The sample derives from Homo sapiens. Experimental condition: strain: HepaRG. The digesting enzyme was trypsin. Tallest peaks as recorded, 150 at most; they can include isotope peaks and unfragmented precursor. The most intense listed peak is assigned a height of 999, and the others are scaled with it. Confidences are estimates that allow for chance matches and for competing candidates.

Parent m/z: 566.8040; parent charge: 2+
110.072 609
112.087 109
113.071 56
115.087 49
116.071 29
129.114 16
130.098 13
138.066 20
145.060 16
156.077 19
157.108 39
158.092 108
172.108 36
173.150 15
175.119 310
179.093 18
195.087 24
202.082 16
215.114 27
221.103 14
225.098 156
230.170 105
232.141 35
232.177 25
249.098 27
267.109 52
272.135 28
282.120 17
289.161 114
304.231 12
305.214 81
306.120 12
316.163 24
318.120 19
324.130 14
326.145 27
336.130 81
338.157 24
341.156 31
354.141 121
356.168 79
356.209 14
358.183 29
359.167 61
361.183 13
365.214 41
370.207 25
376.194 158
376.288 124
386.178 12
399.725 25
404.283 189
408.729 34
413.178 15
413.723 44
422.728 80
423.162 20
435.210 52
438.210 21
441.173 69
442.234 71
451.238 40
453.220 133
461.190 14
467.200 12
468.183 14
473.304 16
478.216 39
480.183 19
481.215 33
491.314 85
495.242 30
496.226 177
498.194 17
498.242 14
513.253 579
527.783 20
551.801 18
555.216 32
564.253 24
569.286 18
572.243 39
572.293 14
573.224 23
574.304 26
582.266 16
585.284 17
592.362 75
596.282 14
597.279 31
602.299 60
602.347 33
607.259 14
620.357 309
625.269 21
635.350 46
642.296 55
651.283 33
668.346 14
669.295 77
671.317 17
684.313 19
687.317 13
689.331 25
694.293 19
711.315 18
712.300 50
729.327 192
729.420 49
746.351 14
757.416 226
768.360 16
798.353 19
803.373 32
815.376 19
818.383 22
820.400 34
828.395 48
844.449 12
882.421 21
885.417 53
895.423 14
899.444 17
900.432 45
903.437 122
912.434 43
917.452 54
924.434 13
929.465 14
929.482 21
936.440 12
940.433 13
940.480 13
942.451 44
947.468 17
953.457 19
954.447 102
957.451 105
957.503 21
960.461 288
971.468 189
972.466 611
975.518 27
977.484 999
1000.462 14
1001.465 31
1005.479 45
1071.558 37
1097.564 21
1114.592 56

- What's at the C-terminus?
  R, that is, arginine.

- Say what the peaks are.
  - y1, 175.119
- y2, 232.141
- y3, 289.161
- y4, 376.194
- y5, 513.253
- y6, 642.296
- y7, 729.327
- b1, 404.283
- b2, 491.314
- b3, 620.357
- b4, 757.416
- b5, 844.449
- b5++, 422.728
- b6++, 451.238
- y1-H2O, 157.108
- y1-NH3, 158.092
- y2-NH3, 215.114
- y3-NH3, 272.135
- y4-H2O, 358.183
- y4-NH3, 359.167
- y5-H2O, 495.242
- y5-NH3, 496.226
- y6-NH3, 625.269
- y7-H2O, 711.315
- y7-NH3, 712.300
- b2-H2O, 473.304
- b3-H2O, 602.347
- b4-H2O++, 370.207
- b5-H2O++, 413.723
- b6-H2O++, 442.234
- b7-H2O, 940.480
- a1, 376.288
- a3, 592.362
- a4, 729.420
- internal-SG, 145.060
- internal-SGG, 202.082
- internal-HS, 225.098
- internal-EH-H2O, 249.098
- internal-EH, 267.109
- internal-HSG, 282.120
- internal-SEH-H2O, 336.130
- internal-SEH, 354.141
- internal-SEHS, 441.173
- imm. H, 110.072
- imm. R-NH3, 112.087
- imm. R, 129.114
- whole tag, 305.214

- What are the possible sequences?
  [TMTpro]-VSEHSGGR [very strong]

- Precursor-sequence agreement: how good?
  By calculation the m/z is 566.8051, which means an error of -2.0 ppm.

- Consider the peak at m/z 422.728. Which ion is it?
  The m/z 422.728 peak is b5++, meaning the first 5 residues (VSEHS), charge 2+.

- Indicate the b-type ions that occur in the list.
  b1, b2, b3, b4, b5 and b6.

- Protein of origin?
  Thioredoxin domain-containing protein 5 (TXNDC5, Q8NBS9), residues 408 to 415.